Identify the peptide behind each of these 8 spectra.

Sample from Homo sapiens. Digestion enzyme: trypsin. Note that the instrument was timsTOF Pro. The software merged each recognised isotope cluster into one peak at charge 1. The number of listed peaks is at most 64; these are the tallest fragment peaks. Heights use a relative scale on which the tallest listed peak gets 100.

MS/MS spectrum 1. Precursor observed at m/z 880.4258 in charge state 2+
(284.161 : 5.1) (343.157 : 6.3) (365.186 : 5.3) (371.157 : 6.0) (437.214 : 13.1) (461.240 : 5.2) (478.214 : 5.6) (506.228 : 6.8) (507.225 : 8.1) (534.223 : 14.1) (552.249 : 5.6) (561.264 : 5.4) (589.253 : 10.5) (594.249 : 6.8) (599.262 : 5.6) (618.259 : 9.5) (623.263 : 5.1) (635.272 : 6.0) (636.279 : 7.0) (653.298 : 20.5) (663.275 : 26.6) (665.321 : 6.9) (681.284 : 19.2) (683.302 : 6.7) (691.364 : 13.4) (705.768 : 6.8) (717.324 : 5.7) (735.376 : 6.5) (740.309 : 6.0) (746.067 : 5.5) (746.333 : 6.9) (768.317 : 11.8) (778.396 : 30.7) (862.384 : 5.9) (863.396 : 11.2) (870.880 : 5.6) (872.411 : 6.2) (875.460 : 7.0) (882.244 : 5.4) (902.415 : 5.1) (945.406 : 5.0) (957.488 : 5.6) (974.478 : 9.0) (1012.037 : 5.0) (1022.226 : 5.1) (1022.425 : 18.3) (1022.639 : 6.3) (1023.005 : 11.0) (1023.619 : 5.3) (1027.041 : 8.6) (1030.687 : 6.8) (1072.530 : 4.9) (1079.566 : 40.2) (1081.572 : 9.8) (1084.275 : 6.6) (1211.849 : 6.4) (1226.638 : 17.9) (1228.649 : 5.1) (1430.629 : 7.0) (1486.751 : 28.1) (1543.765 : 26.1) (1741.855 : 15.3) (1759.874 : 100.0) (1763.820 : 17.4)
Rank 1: SEGPYFSLTSTEQSVK (prob. 0.99)
Precursor error: +3.3 ppm | Cleavages seen: 8 of 15 | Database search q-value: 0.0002 | Stretches of unproven order: S1-E2, L8-T9, T11-K16
Fragment ions: y(10) 1079.57 | y(7) 778.40 | y(13) 1486.75 | b(6)-H2O 663.28 | y(14) 1543.77 | a(6) 653.30 | b(6) 681.28 | y(11) 1226.64 | b(5) 534.22 | y(6) 691.36 | b(7) 768.32 | b(8)-H2O 863.40 | a(5) 506.23 | b(4) 371.16

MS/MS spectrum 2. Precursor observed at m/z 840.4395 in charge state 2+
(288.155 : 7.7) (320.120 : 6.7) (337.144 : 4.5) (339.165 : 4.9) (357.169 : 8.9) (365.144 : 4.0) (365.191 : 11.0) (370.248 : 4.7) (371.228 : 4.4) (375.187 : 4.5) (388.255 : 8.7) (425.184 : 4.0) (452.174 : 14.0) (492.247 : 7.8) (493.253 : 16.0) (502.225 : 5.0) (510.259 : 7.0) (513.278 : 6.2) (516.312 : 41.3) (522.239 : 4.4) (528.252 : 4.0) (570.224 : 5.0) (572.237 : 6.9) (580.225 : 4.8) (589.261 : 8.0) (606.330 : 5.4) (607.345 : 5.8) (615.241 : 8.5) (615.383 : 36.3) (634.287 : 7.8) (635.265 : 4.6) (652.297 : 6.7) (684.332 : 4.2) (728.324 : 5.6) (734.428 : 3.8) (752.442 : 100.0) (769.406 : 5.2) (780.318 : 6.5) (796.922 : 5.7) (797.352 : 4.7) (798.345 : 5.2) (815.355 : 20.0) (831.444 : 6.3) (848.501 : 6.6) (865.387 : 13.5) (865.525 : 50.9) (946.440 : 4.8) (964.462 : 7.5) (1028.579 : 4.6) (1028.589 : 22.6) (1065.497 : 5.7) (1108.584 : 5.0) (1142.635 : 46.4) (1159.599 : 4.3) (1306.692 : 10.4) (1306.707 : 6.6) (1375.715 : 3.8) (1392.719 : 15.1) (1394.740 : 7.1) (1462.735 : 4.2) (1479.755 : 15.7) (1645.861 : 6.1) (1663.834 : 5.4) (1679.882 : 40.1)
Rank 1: SLSSYNYIHVGAQLK (prob. 0.99)
Precursor error: -2.0 ppm | Cleavages seen: 11 of 14 | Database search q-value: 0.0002 | Stretches of unproven order: G11-A12, Q13-K15
Fragment ions: y(7) 752.44 | y(8) 865.53 | y(10) 1142.64 | y(5) 516.31 | prec 1679.88 | y(6) 615.38 | y(9) 1028.59 | b(7) 815.36 | y(13) 1479.76 | y(12) 1392.72 | SSYN internal 452.17 | HVGA internal 365.19 | y(3) 388.26 | b(6)-H2O 634.29 | b(3) 288.16 | b(6) 652.30 | y(8)-NH3 848.50 | prec-H2O²⁺ 831.44 | YIHV internal 513.28 | y(14)²⁺ 796.92 | b(9) 1065.50 | b(7)-H2O 797.35 | b(6)-NH3 635.27 | b(4) 375.19 | y(3)-NH3 371.23 | y(13)-NH3 1462.74 | NYIH internal 528.25 | SYN internal 365.14

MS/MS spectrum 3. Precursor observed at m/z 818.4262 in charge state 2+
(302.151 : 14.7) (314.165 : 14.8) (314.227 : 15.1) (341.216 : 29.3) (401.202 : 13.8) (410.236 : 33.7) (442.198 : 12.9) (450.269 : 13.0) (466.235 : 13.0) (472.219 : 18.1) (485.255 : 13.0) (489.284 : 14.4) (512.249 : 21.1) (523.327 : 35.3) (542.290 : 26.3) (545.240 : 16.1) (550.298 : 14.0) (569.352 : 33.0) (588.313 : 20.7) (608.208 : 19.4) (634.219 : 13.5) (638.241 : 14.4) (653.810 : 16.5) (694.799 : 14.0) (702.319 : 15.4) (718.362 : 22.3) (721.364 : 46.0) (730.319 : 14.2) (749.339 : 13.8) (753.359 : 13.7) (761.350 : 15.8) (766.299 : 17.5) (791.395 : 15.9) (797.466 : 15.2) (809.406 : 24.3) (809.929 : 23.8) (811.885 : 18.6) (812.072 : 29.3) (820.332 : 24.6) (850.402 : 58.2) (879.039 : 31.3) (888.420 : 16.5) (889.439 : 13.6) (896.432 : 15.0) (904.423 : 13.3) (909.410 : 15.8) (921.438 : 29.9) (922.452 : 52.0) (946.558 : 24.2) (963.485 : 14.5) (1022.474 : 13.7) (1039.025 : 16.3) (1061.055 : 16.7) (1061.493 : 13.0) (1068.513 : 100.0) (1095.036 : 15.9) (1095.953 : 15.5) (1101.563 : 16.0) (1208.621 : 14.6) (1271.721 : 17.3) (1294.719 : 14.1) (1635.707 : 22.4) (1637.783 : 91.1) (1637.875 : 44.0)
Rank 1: LVQNLFAEGNDLFR (prob. 0.90)
Precursor error: -2.3 ppm | Cleavages seen: 6 of 13 | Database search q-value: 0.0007 | Stretches of unproven order: L1-Q3, N4-L5, G9-N10, D11-R14
Fragment ions: y(9) 1068.51 | y(7) 850.40 | y(6) 721.36 | y(8) 921.44 | b(3) 341.22 | prec-NH3²⁺ 809.93 | y(4) 550.30 | y(13)-NH3²⁺ 753.36 | y(8)-NH3 904.42

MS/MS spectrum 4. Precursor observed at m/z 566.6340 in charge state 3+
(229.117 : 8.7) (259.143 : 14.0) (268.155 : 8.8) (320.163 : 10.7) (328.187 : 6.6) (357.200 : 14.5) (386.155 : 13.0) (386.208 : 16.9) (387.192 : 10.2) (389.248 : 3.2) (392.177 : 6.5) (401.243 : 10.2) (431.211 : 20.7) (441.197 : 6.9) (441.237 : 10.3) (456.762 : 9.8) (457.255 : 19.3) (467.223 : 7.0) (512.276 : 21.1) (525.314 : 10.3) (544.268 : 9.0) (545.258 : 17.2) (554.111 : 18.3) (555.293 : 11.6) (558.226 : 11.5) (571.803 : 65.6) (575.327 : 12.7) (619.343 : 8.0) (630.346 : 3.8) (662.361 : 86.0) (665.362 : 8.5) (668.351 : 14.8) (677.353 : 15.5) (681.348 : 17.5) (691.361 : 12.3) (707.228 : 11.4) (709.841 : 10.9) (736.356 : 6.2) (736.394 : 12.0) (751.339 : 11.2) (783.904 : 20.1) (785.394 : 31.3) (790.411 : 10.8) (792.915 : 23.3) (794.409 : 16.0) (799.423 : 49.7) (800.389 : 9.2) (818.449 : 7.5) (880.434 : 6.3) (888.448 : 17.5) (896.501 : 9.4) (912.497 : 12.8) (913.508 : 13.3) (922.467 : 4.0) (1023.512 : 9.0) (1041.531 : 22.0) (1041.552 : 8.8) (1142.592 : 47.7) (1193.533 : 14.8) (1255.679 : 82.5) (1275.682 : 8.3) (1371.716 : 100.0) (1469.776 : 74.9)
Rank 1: LDVDITELHSWITR (prob. 0.99)
Precursor error: +1.0 ppm | Cleavages seen: 11 of 13 | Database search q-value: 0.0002 | Stretches of unproven order: I12-R14
Fragment ions: y(5) 662.36 | y(10) 1255.68 | y(12) 1469.78 | y(9)²⁺ 571.80 | y(6) 799.42 | y(9) 1142.59 | y(13)²⁺ 792.92 | y(8)-H2O²⁺ 512.28 | y(13)-H2O²⁺ 783.90 | y(11)-NH3²⁺ 677.35 | y(2)-NH3 259.14 | y(7) M+1 913.51 | y(7) 912.50 | y(4) 575.33 | y(7)²⁺ 456.76 | y(8) 1041.55 | b(2) 229.12 | y(10)-H2O²⁺ 619.34 | ELHS internal 467.22 | b(3) 328.19 | y(3) 389.25

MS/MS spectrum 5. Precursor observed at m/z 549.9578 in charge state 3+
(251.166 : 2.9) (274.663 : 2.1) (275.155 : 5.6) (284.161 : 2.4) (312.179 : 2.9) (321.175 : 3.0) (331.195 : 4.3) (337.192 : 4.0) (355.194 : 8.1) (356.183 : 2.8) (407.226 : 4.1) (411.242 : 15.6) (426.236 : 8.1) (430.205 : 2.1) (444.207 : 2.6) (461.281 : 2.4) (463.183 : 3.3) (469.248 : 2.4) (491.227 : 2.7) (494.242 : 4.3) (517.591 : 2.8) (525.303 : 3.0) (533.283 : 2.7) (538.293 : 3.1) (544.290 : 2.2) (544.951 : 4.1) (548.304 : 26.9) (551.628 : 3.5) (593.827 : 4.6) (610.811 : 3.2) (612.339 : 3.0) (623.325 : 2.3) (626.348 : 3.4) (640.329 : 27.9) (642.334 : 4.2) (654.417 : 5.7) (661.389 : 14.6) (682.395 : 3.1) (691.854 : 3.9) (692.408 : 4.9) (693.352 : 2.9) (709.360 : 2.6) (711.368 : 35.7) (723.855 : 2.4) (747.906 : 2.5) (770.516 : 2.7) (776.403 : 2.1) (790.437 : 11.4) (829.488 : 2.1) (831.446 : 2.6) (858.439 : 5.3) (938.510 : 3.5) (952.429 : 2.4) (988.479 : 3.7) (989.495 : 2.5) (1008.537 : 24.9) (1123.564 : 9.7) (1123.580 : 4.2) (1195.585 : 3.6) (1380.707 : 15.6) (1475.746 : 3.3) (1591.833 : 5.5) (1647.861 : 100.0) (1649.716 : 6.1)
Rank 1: TGVAPDVFAENMKLR (prob. 0.85)
Precursor error: +4.0 ppm | Cleavages seen: 4 of 14 | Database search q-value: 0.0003 | Stretches of unproven order: T1-P5, D6-V7, F8-A9, N11-R15
Fragment ions: prec 1647.86 | b(7) 640.33 | y(8) 1008.54 | y(5) 661.39 | y(6) 790.44 | b(5) 426.24 | b(9) 858.44 | y(5)²⁺ 331.20 | a(7) 612.34 | prec-NH3³⁺ 544.29

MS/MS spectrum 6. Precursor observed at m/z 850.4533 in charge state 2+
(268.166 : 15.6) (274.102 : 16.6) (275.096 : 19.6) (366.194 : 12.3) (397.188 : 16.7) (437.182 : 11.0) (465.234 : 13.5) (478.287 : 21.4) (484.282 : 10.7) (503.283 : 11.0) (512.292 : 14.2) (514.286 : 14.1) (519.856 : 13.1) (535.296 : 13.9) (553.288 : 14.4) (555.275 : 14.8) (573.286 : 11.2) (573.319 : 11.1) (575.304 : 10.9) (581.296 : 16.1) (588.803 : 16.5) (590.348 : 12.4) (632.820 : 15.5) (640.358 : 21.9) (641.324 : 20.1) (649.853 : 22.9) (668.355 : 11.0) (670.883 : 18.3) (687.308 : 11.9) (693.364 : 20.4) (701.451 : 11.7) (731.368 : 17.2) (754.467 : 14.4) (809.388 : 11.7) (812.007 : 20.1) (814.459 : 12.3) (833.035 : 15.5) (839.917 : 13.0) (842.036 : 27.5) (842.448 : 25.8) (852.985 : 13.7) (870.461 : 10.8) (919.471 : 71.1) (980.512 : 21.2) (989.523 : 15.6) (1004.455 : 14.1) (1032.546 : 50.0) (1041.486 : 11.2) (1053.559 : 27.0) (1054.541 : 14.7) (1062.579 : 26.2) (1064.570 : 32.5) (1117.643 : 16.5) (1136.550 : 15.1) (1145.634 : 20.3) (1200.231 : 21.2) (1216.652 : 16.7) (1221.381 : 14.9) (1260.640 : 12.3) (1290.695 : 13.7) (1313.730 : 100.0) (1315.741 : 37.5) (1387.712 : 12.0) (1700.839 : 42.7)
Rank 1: SADLPAIISTWQELR (prob. 0.90)
Precursor error: -1.2 ppm | Cleavages seen: 6 of 14 | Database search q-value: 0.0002 | Stretches of unproven order: S1-D3, S9-R15
Fragment ions: y(11) 1313.73 | y(7) 919.47 | y(8) 1032.55 | y(9) 1145.63 | y(10) 1216.65 | b(3) 274.10 | b(6) 555.28 | y(9)²⁺ 573.32 | b(7) 668.36

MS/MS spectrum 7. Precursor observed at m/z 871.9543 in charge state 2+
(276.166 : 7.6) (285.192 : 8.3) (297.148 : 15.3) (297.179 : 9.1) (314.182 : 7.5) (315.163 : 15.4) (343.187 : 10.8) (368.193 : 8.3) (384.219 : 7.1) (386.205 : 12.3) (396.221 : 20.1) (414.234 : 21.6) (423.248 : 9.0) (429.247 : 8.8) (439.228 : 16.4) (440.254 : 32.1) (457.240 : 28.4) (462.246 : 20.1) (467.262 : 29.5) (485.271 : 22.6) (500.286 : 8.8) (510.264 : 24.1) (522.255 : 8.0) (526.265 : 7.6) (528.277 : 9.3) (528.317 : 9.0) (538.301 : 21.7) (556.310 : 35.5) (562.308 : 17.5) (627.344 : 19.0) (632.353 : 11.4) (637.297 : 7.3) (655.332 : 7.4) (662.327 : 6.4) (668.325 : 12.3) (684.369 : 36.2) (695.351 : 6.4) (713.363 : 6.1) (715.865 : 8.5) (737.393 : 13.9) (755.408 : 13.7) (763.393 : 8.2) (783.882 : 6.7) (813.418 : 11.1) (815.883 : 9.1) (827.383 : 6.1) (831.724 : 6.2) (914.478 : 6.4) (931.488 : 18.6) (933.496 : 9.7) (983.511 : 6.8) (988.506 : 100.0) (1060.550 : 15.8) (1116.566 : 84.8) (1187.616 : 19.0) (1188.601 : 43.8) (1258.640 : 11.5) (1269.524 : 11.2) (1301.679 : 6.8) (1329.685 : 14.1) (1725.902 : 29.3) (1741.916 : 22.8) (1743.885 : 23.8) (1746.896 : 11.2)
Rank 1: VAAATAAAGAGPAMAVWTR (prob. 0.99)
Precursor error: +0.4 ppm | Cleavages seen: 12 of 18 | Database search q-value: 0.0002 | Stretches of unproven order: V1-A4, P12-A13, A15-V16, T18-R19
Fragment ions: y(9) 988.51 | y(11) 1116.57 | b(9) 684.37 | b(7) 556.31 | b(6)-H2O 467.26 | b(6) 485.27 | b(7)-H2O 538.30 | b(5) 414.23 | b(5)-H2O 396.22 | y(3) 462.25 | b(8) 627.34 | y(12) 1187.62 | y(8) 931.49 | y(14) 1329.69 | b(10)-H2O 737.39 | b(10) 755.41 | y(13) 1258.64 | y(5) 632.35 | y(18)-H2O²⁺ 813.42 | a(7) 528.32 | y(15)²⁺ 715.87 | y(6) 763.39 | y(2) 276.17

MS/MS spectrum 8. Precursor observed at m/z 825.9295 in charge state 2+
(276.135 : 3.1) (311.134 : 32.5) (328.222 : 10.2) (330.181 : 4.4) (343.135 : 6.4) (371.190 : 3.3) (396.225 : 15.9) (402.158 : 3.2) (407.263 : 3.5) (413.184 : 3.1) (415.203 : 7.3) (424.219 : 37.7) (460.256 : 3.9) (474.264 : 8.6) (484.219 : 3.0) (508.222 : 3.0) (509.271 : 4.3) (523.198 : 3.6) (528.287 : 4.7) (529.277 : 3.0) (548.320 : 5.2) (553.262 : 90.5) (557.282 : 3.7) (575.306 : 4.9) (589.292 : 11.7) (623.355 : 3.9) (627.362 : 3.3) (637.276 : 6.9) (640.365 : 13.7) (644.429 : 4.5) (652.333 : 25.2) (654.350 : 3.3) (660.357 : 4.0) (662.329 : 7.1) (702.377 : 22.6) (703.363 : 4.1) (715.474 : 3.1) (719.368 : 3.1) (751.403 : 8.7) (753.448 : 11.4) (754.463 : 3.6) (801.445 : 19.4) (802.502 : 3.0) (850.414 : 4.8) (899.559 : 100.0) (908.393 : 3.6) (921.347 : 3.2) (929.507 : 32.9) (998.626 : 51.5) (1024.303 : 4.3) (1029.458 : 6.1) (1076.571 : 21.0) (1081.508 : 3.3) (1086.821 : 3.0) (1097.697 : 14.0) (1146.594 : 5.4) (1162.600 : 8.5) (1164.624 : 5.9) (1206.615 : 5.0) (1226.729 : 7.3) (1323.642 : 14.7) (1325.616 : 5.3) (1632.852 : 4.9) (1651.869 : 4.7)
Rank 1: TLLC(cam)SFQVLDELGR (prob. 0.99)
Precursor error: -0.1 ppm | Cleavages seen: 7 of 13 | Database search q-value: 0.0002 | Stretches of unproven order: T1-L3, C4-S5, E11-R14
Fragment ions: y(8) 929.51 | y(6) 702.38 | y(9) 1076.57 | y(7) 801.45 | y(11) 1323.64 | y(5) 589.29 | b(3) 328.22 | y(4) 474.26 | y(11)²⁺ 662.33 | y(10)-NH3 1146.59 | b(7) 850.41 | b(5)-H2O 557.28 | C(cam)SFQ internal 523.20 | LC(cam)SF internal 508.22